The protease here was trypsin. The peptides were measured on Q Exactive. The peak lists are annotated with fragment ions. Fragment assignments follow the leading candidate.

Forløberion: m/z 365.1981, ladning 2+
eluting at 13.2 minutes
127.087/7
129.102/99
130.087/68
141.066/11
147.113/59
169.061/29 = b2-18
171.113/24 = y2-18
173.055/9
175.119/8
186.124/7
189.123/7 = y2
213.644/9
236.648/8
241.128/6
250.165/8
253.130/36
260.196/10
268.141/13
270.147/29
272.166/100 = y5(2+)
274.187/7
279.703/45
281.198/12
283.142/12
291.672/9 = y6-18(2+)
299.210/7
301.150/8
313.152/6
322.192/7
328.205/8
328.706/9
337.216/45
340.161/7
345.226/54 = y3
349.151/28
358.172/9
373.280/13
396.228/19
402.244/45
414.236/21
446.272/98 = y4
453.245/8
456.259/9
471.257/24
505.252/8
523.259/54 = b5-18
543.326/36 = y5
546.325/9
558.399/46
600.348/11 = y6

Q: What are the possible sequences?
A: EGPTRVA 0.99